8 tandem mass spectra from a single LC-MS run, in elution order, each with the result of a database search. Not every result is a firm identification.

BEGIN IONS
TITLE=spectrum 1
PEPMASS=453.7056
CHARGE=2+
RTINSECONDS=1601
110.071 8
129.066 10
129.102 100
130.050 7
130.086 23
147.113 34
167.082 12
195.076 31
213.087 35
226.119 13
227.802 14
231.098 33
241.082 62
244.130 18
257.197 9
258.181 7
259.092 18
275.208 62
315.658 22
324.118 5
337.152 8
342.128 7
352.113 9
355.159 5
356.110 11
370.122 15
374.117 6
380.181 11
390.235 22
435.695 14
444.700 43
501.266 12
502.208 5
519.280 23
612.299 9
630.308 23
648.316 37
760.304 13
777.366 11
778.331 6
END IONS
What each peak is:
  129.102 y1-H2O
  275.208 y2
  241.082 b2-H2O
  444.700 parent-H2O^2
  648.316 y5
  147.113 y1
  231.098 a2
  130.086 y1-NH3
  630.308 y5-H2O
  519.280 y4
  390.235 y3
  315.658 y5-H2O^2
  259.092 b2
  244.130 int DK
  370.122 b3-H2O
  760.304 b6
  501.266 y4-H2O
  356.110 int EED-H2O
  777.366 y6
  380.181 y6-H2O^2
  257.197 y2-H2O
  258.181 y2-NH3
  374.117 int EED
Peptide call: EEEEDKK
P(correct): 0.99
Calculated mass: 905.3978 Da; Intensity explained: 76%; Bond coverage: 6 of 6; Order not shown by the fragments: none

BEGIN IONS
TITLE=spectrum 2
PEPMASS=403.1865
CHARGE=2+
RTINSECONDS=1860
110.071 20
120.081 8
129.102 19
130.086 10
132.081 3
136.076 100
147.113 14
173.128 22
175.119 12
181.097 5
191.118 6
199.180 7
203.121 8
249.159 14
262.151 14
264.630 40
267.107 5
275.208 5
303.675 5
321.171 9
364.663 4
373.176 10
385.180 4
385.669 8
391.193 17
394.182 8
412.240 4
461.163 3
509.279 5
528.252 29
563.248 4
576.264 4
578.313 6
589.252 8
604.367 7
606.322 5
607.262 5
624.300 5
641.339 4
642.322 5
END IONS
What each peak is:
  129.102 y1-H2O
  147.113 y1
  373.176 b3
  130.086 y1-NH3
  394.182 parent-H2O^2
Peptide call: KDENGDK
P(correct): 0.85
Calculated mass: 804.3614 Da; Intensity explained: 13%; Bond coverage: 2 of 6; Order not shown by the fragments: K1-E3, N4-D6

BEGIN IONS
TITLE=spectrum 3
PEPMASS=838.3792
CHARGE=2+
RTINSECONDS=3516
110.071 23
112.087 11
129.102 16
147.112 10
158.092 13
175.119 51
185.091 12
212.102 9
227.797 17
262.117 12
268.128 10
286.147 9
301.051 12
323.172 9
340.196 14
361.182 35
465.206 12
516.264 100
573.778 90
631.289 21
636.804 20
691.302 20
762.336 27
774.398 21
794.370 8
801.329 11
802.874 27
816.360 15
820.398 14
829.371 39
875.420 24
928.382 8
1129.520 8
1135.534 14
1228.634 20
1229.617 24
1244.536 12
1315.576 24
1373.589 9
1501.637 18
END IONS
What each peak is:
  516.264 y10^2
  573.778 y11^2
  175.119 y1
  829.371 parent-H2O^2
  361.182 y3
  762.336 y8
  875.420 y9
  1315.576 b13
  631.289 y12^2
  691.302 y7
  1501.637 b15
  158.092 y1-NH3
  1244.536 y12-NH3
  185.091 b2
  112.087 immonium R-NH3
  801.329 b7
  268.128 b3-H2O
  1373.589 y13-NH3
  286.147 y2-H2O
  1129.520 b11
Peptide call: (ac)-AATEDDRLAGSGEGER
P(correct): 0.99
Calculated mass: 1674.7445 Da; Intensity explained: 64%; Bond coverage: 10 of 15; Order not shown by the fragments: A1-A2, T3-E4, G10-S11, G12-E13, G14-E15

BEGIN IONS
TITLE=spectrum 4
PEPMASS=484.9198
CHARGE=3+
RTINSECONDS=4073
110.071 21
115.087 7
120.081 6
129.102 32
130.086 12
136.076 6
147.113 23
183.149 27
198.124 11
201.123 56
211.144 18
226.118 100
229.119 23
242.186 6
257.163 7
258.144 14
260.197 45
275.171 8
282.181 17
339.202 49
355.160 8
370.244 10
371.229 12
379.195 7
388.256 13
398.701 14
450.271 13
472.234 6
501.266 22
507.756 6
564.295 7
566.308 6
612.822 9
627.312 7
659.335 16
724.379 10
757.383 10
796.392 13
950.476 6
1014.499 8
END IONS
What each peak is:
  201.123 a2
  129.102 y1-H2O
  147.113 y1
  229.119 b2
  501.266 y4
  110.071 immonium H
  282.181 int PLA
  659.335 y6
  398.701 y7^2
  258.144 y2-NH3
  796.392 y7
  130.086 y1-NH3
  612.822 y11^2
  275.171 y2
  1014.499 y9
  355.160 int PEQ
  564.295 y10^2
  507.756 y9^2
  472.234 y8^2
  120.081 immonium F
  566.308 int PLAFH
Peptide call: VEPLAFHGTPEQK
P(correct): 0.99
Calculated mass: 1451.7409 Da; Intensity explained: 47%; Bond coverage: 9 of 12; Order not shown by the fragments: V1-E2, G8-T9, P10-E11

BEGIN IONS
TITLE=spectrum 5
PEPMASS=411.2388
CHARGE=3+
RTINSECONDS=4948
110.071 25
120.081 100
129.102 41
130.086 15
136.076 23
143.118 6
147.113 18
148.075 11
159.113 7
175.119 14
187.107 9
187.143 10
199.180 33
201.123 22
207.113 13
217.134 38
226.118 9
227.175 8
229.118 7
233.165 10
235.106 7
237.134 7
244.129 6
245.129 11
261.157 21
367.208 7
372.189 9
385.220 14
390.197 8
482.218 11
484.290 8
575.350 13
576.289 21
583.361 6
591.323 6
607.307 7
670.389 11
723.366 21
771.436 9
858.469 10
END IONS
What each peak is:
  120.081 immonium F
  129.102 y1-H2O
  199.180 a2
  110.071 immonium H
  147.113 y1
  130.086 y1-NH3
  385.220 y3
  207.113 int FS-CO
  670.389 y6
  858.469 y8
  771.436 y7
  187.107 int SV
  227.175 b2
  484.290 y4
  237.134 int VH
  159.113 int SV-CO
  367.208 y3-H2O
  235.106 int FS
  583.361 y5
Peptide call: LLFSTSVVHTK
P(correct): 0.99
Calculated mass: 1230.6972 Da; Intensity explained: 55%; Bond coverage: 8 of 10; Order not shown by the fragments: H9-T10

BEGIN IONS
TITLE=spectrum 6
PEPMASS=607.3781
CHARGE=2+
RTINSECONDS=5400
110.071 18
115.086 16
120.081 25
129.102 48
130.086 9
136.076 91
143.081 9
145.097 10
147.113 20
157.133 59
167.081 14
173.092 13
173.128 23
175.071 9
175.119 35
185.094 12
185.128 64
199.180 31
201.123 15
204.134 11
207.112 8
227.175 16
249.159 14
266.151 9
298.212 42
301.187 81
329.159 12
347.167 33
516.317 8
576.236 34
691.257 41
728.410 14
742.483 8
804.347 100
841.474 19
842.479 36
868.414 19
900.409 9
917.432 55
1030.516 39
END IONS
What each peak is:
  129.102 y1-H2O
  147.113 y1
  130.086 y1-NH3
Peptide call: KSDIVLLLGQK
P(correct): 0.60
Another precursor seems to contribute: AILILDNDGDR, 2+, precursor 607.82. Ions: y1 175.119, b2 185.128, b3 298.212, y3 347.167, y5 576.236, y7 804.347, y8 917.432, y9 1030.516

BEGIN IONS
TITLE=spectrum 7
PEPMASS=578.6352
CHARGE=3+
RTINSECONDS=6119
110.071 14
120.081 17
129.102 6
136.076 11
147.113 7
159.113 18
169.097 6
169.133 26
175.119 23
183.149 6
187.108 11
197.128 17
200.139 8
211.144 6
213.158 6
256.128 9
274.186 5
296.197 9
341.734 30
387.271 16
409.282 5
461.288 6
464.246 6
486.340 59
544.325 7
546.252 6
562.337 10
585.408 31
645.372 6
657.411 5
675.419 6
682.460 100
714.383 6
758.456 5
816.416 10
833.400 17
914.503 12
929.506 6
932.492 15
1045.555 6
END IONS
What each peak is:
  159.113 a2
  833.400 y7
  110.071 immonium H
  187.108 b2
  256.128 b3-H2O
  147.113 y1
  1045.555 y9
  129.102 y1-H2O
  546.252 y4
  169.097 b2-H2O
Peptide call: VSSVASSALVSSLHMMK
P(correct): 0.90
Calculated mass: 1732.8852 Da; Intensity explained: 17%; Bond coverage: 5 of 16; Order not shown by the fragments: V1-S2, S3-A8, L9-V10, S11-L13, H14-M16
Another precursor seems to contribute: LPLHTLTSSTPVVLVR, 3+, precursor 578.35. Ions: y1 175.119, b2 211.144, y2 274.186, y3 387.271, b4 461.288, y4 486.340, b5 562.337, y5 585.408, b6 675.419, y6 682.460

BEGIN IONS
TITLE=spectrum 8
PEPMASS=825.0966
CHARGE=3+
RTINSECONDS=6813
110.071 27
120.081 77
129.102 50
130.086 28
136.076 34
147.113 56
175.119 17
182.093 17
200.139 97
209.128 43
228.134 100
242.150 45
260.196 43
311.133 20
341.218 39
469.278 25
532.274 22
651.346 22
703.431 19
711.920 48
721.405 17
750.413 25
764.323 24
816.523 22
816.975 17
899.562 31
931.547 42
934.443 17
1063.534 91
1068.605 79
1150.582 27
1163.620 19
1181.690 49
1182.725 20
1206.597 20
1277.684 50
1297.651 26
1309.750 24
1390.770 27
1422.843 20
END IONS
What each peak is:
  1063.534 y9
  120.081 immonium F
  147.113 y1
  129.102 y1-H2O
  130.086 y1-NH3
  1150.582 b11
  110.071 immonium H
  1297.651 b12
  532.274 y9^2
Peptide call: HTLQLQGLDSGFIPSVQDFDKK
P(correct): 0.60
Another precursor seems to contribute: NILQLHDLTTGALLK, 2+, precursor 825.48. Ions: b2 228.134, y2 260.196, b3 341.218, b4 469.278, y7 703.431, y8 816.523, y9 931.547, y10 1068.605, y11 1181.690, b12 1277.684, y12 1309.750, b13 1390.770

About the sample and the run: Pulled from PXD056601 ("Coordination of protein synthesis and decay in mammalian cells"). Sample organism: Mus musculus. The study asks how changes in global protein synthesis rates alter protein degradation and dilution rates in mammalian cells. It combines live-cell imaging and modelling with label-free proteomics of mouse fibroblasts (NIH/3T3) and mouse embryonic stem cells (CGR8) treated with cycloheximide or DMSO vehicle. FASP digestion (TCEP reduction, iodoacetamide alkylation, trypsin/LysC), C18 StageTip desalting; nanoLC on 50 cm C18 column, 150 min gradient, Orbitrap Exploris 480, data-dependent HCD acquisition, label-free quantification. Cleaved with trypsin. MS2 spectra: HCD, acquired on Orbitrap Exploris 480.